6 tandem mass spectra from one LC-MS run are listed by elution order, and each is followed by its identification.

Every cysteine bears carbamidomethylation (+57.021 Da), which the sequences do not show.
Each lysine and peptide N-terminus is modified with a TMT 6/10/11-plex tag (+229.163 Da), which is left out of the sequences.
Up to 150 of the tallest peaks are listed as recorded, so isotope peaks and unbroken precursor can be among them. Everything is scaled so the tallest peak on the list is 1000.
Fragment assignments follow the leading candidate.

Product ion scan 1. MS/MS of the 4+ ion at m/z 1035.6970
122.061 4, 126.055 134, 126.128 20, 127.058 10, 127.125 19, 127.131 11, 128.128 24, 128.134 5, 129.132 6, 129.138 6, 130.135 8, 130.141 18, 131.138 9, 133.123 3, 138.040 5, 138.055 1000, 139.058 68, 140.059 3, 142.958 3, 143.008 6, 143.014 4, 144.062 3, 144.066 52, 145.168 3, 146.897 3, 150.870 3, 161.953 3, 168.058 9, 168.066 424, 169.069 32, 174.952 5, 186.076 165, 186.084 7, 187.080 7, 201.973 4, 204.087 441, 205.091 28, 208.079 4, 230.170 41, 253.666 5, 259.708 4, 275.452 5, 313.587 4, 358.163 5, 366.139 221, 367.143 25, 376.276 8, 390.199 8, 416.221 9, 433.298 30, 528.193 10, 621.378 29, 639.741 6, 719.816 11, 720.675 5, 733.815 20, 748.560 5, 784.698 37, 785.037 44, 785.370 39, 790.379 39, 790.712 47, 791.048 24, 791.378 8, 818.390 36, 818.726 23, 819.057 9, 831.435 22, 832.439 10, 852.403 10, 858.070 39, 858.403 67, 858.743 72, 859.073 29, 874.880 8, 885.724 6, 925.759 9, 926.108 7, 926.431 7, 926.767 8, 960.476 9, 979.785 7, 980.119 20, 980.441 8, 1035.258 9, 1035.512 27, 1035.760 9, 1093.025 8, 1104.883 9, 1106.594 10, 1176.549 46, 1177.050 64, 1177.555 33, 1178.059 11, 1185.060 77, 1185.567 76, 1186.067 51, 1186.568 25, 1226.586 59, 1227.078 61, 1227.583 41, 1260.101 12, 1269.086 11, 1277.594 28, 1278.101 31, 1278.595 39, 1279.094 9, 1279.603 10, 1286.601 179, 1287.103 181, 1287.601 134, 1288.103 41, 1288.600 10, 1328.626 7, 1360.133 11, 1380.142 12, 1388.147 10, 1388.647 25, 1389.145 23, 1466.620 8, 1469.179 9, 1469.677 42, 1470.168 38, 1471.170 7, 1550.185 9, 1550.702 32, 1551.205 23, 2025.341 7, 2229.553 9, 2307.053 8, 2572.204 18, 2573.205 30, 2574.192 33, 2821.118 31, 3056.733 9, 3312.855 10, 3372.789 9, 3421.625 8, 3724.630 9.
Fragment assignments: y2 at 433.298, y4 at 621.378, b5 at 831.435, b9++ at 733.815, ox HexNAc fragment at 138.055, ox HexNAc fragment at 144.066, ox HexNAc-2H2O at 168.066, ox HexNAc-H2O at 186.076, ox HexNAc at 204.087, ox HexHexNAc at 366.139, Y0+++ at 790.379, Y1+++ at 858.070, Y0++ at 1185.060, Y1++ at 1286.601, Y2++ at 1388.147, Y1 at 2572.204, whole tag at 230.170, tag reporter at 126.128, tag reporter at 127.125, tag reporter at 127.131, tag reporter at 128.128, tag reporter at 128.134, tag reporter at 129.132, tag reporter at 129.138, tag reporter at 130.135, tag reporter at 130.141, tag reporter at 131.138, ox HexNAc fragment iso1 at 139.058, ox HexNAc fragment iso2 at 140.059, ox HexNAc-2H2O iso1 at 169.069, ox HexNAc-H2O iso1 at 187.080, ox HexNAc iso1 at 205.091, ox HexHexNAc iso1 at 367.143, Y0+++ iso1 at 790.712, Y0+++ iso2 at 791.048, Y0+++ iso3 at 791.378, b5 iso1 at 832.439, Y1+++ iso1 at 858.403, Y1+++ iso2 at 858.743, Y1+++ iso3 at 859.073, Y0++ iso1 at 1185.567, Y0++ iso2 at 1186.067, Y0++ iso3 at 1186.568, Y1++ iso1 at 1287.103, Y1++ iso2 at 1287.601, Y1++ iso3 at 1288.103, Y2++ iso1 at 1388.647, Y2++ iso2 at 1389.145, Y1 iso1 at 2573.205, Y1 iso2 at 2574.192
Proposed sequence: CIGRDECWCPANSTGK carrying about 1769 Da of N-glycan of unsettled composition, taking the precursor as the M+2 isotope peak (90%)

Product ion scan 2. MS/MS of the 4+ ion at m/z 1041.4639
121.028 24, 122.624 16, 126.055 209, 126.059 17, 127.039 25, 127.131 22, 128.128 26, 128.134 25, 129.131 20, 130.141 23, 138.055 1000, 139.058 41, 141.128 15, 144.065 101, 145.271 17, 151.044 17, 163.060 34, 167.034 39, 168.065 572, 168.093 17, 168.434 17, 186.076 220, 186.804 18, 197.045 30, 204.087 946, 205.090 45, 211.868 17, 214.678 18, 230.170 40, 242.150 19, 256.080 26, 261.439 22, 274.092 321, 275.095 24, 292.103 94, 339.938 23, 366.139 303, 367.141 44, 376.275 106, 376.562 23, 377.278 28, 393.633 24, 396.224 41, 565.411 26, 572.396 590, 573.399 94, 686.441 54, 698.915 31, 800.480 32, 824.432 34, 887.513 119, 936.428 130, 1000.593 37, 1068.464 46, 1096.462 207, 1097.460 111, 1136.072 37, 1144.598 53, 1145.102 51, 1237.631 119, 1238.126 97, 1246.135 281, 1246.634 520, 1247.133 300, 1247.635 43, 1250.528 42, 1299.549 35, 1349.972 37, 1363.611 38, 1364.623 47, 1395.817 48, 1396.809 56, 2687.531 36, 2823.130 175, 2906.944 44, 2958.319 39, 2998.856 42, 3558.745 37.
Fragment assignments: y1 at 376.275, y3 at 572.396, y4 at 686.441, y5 at 800.480, y6 at 887.513, y7 at 1000.593, y11 at 1395.817, ox HexNAc fragment at 138.055, ox HexNAc fragment at 144.065, ox HexNAc-2H2O at 168.065, ox HexNAc-H2O at 186.076, ox HexNAc at 204.087, ox NeuAc-H2O at 274.092, ox NeuAc at 292.103, ox HexHexNAc at 366.139, Y0++ at 1144.598, Y1++ at 1246.135, int LQ at 242.150, int PGLQ at 396.224, whole tag at 230.170, tag reporter at 127.131, tag reporter at 128.128, tag reporter at 128.134, tag reporter at 129.131, tag reporter at 130.141, ox HexNAc fragment iso1 at 139.058, ox HexNAc iso1 at 205.090, ox NeuAc-H2O iso1 at 275.095, ox HexHexNAc iso1 at 367.141, y1 iso1 at 377.278, y3 iso1 at 573.399, Y0++ iso1 at 1145.102, Y1++ iso1 at 1246.634, Y1++ iso2 at 1247.133, Y1++ iso3 at 1247.635, y11 iso1 at 1396.809
Proposed sequence: N[+1872.6505]CSAACPGLQLSNNPVK isolated at M+2 (90%)
Formula: C161[13C]8H280N30[15N]2O83S2
Bonds covered: 7 of 16
Species: Homo sapiens

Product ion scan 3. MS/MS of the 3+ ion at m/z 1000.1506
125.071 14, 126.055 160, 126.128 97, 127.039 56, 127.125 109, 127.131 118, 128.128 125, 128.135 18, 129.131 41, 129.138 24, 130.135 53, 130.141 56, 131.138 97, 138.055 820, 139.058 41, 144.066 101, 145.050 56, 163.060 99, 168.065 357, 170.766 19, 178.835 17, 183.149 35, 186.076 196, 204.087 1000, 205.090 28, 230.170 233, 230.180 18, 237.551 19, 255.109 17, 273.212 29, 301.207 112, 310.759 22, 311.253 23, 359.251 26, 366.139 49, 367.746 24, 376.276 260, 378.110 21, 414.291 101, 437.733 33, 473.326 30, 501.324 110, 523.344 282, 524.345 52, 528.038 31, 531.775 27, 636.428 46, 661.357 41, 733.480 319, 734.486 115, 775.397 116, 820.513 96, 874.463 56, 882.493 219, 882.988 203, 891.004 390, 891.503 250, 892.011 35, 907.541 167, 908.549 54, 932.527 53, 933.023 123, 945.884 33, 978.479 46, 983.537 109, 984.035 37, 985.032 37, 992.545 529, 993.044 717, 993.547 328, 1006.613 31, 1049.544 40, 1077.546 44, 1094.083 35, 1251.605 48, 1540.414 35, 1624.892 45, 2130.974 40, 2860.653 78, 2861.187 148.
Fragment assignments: y1 at 376.276, y2 at 523.344, y3 at 636.428, y4 at 733.480, y5 at 820.513, y6 at 907.541, y7 at 1006.613, b1 at 301.207, b2 at 414.291, b3 at 501.324, b4 at 661.357, b5 at 775.397, b6 at 874.463, y1-NH3 at 359.251, a1 at 273.212, a3 at 473.326, ox HexNAc fragment at 138.055, ox HexNAc fragment at 144.066, ox HexNAc-2H2O at 168.065, ox HexNAc-H2O at 186.076, ox HexNAc at 204.087, ox HexHexNAc at 366.139, Y0++ at 891.004, Y1++ at 992.545, Y2++ at 1094.083, whole tag at 230.170, tag reporter at 126.128, tag reporter at 127.125, tag reporter at 127.131, tag reporter at 128.128, tag reporter at 128.135, tag reporter at 129.131, tag reporter at 129.138, tag reporter at 130.135, tag reporter at 130.141, tag reporter at 131.138, ox HexNAc fragment iso1 at 139.058, ox HexNAc iso1 at 205.090, y2 iso1 at 524.345, y4 iso1 at 734.486, Y0++ iso1 at 891.503, Y0++ iso2 at 892.011, y6 iso1 at 908.549, Y1++ iso1 at 993.044, Y1++ iso2 at 993.547
Proposed sequence: ALSCN[+1216.4229]VSSPIFK isolated at M+1 (90%)
Formula: C120[13C]8H211N19[15N]2O57S
Bonds covered: 11 of 11
Species: Homo sapiens

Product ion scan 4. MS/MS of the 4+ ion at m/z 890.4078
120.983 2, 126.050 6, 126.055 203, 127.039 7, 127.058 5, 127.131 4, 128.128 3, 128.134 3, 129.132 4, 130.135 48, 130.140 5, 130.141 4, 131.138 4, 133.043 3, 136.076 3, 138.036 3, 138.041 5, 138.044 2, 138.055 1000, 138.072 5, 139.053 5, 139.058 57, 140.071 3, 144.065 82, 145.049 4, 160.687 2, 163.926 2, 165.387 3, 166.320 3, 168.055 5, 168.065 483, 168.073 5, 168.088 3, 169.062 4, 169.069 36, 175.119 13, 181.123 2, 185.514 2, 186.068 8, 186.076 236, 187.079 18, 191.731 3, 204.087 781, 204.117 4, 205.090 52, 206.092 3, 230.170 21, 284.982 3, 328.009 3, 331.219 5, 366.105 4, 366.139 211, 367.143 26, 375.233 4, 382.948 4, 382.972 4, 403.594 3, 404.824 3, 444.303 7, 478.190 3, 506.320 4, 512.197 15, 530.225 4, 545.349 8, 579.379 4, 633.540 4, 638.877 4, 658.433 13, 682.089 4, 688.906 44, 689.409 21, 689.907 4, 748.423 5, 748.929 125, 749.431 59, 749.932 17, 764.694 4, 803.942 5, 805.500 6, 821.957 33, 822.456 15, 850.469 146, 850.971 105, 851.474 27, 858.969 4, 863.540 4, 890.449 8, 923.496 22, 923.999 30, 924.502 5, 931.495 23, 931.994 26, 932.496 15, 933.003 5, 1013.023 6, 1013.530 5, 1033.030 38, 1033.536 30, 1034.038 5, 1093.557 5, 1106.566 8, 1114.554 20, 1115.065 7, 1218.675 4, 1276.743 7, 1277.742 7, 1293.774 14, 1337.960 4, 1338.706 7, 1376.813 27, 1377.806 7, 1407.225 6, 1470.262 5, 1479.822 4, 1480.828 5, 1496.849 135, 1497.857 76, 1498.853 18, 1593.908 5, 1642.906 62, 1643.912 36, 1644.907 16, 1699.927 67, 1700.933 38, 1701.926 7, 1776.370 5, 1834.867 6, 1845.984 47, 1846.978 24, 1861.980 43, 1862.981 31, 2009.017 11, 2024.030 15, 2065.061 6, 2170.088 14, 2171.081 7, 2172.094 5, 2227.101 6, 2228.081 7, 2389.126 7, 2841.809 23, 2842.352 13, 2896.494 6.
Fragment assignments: y1 at 175.119, y7 at 850.469, b4 at 658.433, ox HexNAc fragment at 138.055, ox HexNAc fragment at 144.065, ox HexNAc-2H2O at 168.065, ox HexNAc-H2O at 186.076, ox HexNAc at 204.087, ox HexHexNAc at 366.139, ox HexHexNAcFuc at 512.197, Y1++ at 748.929, Y1+Fuc++ at 821.957, Y2+Fuc++ at 923.496, Y3++ at 931.495, Y0 at 1293.774, Y1 at 1496.849, Y1+Fuc at 1642.906, Y2 at 1699.927, Y2+Fuc at 1845.984, Y3 at 1861.980, Y4 at 2024.030, whole tag at 230.170, tag reporter at 127.131, tag reporter at 128.128, tag reporter at 128.134, tag reporter at 129.132, tag reporter at 130.135, tag reporter at 130.140, tag reporter at 130.141, tag reporter at 131.138, ox HexNAc fragment iso1 at 139.058, ox HexNAc-H2O iso1 at 187.079, ox HexNAc iso1 at 205.090, ox HexNAc iso2 at 206.092, ox HexHexNAc iso1 at 367.143, Y1++ iso1 at 749.431, Y1++ iso2 at 749.932, Y1+Fuc++ iso1 at 822.456, y7 iso1 at 851.474, Y2+Fuc++ iso1 at 923.999, Y2+Fuc++ iso2 at 924.502, Y3++ iso1 at 931.994, Y3++ iso2 at 932.496, Y3++ iso3 at 933.003, Y1 iso1 at 1497.857, Y1 iso2 at 1498.853, Y1+Fuc iso1 at 1643.912, Y1+Fuc iso2 at 1644.907, Y2 iso1 at 1700.933, Y2 iso2 at 1701.926, Y2+Fuc iso1 at 1846.978, Y3 iso1 at 1862.981
Proposed sequence: TLTLFNVTR with an N-glycan of about 2264 Da, composition not settled, taking the precursor as the M+1 isotope peak (90%)

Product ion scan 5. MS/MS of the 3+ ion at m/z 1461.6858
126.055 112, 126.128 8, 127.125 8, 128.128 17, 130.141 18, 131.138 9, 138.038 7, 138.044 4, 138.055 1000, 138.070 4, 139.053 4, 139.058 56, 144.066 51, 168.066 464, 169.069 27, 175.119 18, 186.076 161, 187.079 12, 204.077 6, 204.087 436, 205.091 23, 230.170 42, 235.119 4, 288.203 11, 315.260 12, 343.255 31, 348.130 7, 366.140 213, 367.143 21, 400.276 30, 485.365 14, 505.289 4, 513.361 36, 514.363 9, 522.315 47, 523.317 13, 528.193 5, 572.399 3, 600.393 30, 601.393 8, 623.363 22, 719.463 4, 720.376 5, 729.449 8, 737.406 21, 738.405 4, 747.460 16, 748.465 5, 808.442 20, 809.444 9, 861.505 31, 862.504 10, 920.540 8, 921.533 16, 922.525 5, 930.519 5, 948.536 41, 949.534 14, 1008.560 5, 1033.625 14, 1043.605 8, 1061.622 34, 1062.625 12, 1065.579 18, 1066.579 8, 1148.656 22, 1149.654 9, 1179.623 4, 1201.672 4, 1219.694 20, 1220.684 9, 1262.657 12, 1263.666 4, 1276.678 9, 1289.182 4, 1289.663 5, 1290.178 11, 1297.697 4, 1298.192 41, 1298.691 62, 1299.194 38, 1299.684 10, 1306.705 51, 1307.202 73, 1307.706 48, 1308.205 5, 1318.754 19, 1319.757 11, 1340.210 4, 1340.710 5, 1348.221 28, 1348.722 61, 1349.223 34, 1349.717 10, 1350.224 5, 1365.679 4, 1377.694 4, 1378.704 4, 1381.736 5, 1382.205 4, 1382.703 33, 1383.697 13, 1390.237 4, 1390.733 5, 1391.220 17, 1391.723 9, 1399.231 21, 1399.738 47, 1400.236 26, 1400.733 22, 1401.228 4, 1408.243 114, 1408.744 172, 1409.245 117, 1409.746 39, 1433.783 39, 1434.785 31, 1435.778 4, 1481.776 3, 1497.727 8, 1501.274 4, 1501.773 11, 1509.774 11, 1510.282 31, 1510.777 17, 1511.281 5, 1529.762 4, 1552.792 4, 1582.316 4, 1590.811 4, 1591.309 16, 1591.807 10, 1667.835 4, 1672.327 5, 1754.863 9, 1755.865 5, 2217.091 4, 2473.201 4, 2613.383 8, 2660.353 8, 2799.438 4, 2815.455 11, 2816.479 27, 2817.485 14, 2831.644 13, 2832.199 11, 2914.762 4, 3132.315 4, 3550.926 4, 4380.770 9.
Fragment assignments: y1 at 175.119, y2 at 288.203, y4 at 522.315, y5 at 623.363, y6 at 737.406, y7 at 808.442, y8 at 921.533, y10 at 1065.579, b1 at 343.255, b2 at 400.276, b3 at 513.361, b4 at 600.393, b5 at 747.460, b6 at 861.505, b7 at 948.536, b8 at 1061.622, b9 at 1148.656, b10 at 1219.694, b11 at 1318.754, b12 at 1433.783, a1 at 315.260, a3 at 485.365, a4 at 572.399, a5 at 719.463, a7 at 920.540, a8 at 1033.625, ox HexNAc fragment at 138.055, ox HexNAc fragment at 144.066, ox HexNAc-2H2O at 168.066, ox HexNAc-H2O at 186.076, ox HexNAc at 204.087, ox HexHexNAc at 366.140, Y0++ at 1306.705, Y1++ at 1408.243, Y2++ at 1509.774, int PH at 235.119, whole tag at 230.170, tag reporter at 126.128, tag reporter at 127.125, tag reporter at 128.128, tag reporter at 130.141, tag reporter at 131.138, ox HexNAc fragment iso1 at 139.058, ox HexNAc-2H2O iso1 at 169.069, ox HexNAc-H2O iso1 at 187.079, ox HexNAc iso1 at 205.091, ox HexHexNAc iso1 at 367.143, b3 iso1 at 514.363, y4 iso1 at 523.317, b4 iso1 at 601.393, y6 iso1 at 738.405, b5 iso1 at 748.465, y7 iso1 at 809.444, b6 iso1 at 862.504, b7 iso1 at 949.534, b8 iso1 at 1062.625, y10 iso1 at 1066.579, b9 iso1 at 1149.654, Y0++ iso1 at 1307.202, Y0++ iso2 at 1307.706, Y0++ iso3 at 1308.205, b11 iso1 at 1319.757, Y1++ iso1 at 1408.744, Y1++ iso2 at 1409.245, Y1++ iso3 at 1409.746, b12 iso1 at 1434.785, b12 iso2 at 1435.778, Y2++ iso1 at 1510.282, Y2++ iso2 at 1510.777, Y2++ iso3 at 1511.281
Proposed sequence: LGLSFNSISAVDNGSLANTPHLR carrying about 1769 Da of N-glycan of unsettled composition, taking the precursor as the M+2 isotope peak (90%)

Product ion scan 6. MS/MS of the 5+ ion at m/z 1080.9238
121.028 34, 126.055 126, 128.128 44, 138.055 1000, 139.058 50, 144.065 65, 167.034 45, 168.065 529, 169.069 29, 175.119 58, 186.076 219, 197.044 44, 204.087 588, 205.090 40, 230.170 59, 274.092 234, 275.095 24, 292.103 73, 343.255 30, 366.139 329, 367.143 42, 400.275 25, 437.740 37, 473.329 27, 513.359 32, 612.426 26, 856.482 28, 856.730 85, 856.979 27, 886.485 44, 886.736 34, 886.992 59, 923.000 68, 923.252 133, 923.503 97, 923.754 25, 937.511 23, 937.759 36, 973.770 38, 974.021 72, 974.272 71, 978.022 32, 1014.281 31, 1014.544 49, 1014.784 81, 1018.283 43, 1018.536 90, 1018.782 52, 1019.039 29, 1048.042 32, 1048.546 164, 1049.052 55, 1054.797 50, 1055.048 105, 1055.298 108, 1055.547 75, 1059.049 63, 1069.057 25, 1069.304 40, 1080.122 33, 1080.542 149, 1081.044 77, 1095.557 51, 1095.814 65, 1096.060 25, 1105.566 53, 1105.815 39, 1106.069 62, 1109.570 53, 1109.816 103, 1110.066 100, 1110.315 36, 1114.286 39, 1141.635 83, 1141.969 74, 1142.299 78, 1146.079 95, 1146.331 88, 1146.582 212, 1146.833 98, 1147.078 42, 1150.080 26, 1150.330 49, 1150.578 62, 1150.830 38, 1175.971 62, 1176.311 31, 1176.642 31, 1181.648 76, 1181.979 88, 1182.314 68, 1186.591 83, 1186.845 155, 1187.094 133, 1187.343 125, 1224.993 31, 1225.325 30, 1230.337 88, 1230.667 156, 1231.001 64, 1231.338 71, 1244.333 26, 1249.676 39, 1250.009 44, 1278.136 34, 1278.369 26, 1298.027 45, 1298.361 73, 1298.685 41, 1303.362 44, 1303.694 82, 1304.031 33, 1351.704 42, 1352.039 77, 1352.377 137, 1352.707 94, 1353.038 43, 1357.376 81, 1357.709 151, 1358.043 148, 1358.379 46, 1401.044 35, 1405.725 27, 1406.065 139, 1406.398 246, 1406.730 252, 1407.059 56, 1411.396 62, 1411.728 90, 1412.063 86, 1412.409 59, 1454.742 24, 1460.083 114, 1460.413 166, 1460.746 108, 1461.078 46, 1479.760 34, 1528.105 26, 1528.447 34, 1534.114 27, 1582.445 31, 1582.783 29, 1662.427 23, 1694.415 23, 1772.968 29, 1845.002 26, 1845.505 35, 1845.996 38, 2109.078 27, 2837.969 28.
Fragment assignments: y1 at 175.119, y7++ at 437.740, b1 at 343.255, b2 at 400.275, b3 at 513.359, b4 at 612.426, ox HexNAc fragment at 138.055, ox HexNAc fragment at 144.065, ox HexNAc-2H2O at 168.065, ox HexNAc-H2O at 186.076, ox HexNAc at 204.087, ox NeuAc-H2O at 274.092, ox NeuAc at 292.103, ox HexHexNAc at 366.139, Y1++++ at 886.485, Y1+Fuc++++ at 923.000, Y2+Fuc++++ at 973.770, Y4++++ at 1018.283, Y1+++ at 1181.648, Y1+Fuc+++ at 1230.337, Y2+Fuc+++ at 1298.027, Y3+++ at 1303.362, Y4+++ at 1357.376, Y5+++ at 1411.396, Y1+Fuc++ at 1845.002, whole tag at 230.170, tag reporter at 128.128, ox HexNAc fragment iso1 at 139.058, ox HexNAc-2H2O iso1 at 169.069, ox HexNAc iso1 at 205.090, ox NeuAc-H2O iso1 at 275.095, ox HexHexNAc iso1 at 367.143, Y1++++ iso1 at 886.736, Y1++++ iso2 at 886.992, Y1+Fuc++++ iso1 at 923.252, Y1+Fuc++++ iso2 at 923.503, Y1+Fuc++++ iso3 at 923.754, Y2+Fuc++++ iso1 at 974.021, Y2+Fuc++++ iso2 at 974.272, Y4++++ iso1 at 1018.536, Y4++++ iso2 at 1018.782, Y4++++ iso3 at 1019.039, Y1+++ iso1 at 1181.979, Y1+++ iso2 at 1182.314, Y1+Fuc+++ iso1 at 1230.667, Y1+Fuc+++ iso2 at 1231.001, Y1+Fuc+++ iso3 at 1231.338, Y2+Fuc+++ iso1 at 1298.361, Y2+Fuc+++ iso2 at 1298.685, Y3+++ iso1 at 1303.694, Y3+++ iso2 at 1304.031, Y4+++ iso1 at 1357.709, Y4+++ iso2 at 1358.043, Y4+++ iso3 at 1358.379, Y5+++ iso1 at 1411.728, Y5+++ iso2 at 1412.063, Y5+++ iso3 at 1412.409, Y1+Fuc++ iso1 at 1845.505, Y1+Fuc++ iso2 at 1845.996
Proposed sequence: LGIVQGIVGARN[+2059.7349]TSAASTAQLVEATEELRR isolated at M+1 (90%)
Formula: C218[13C]4H377N48[15N]O104
Bonds covered: 6 of 29
Species: Homo sapiens

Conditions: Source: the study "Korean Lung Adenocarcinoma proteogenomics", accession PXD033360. The sample was sourced from Homo sapiens. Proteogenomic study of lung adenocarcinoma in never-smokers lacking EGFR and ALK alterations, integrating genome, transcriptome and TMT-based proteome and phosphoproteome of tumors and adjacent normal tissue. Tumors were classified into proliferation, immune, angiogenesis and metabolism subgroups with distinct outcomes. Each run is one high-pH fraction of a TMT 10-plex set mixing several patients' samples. The sample: material: lung tissue; clinical group: never-smoker lung adenocarcinoma without EGFR or ALK alteration; extract: tryptic peptides, high-pH reversed-phase fraction, global proteome; fraction: 11. Digestion: trypsin. Which instrument and fragmentation? Q Exactive and HCD.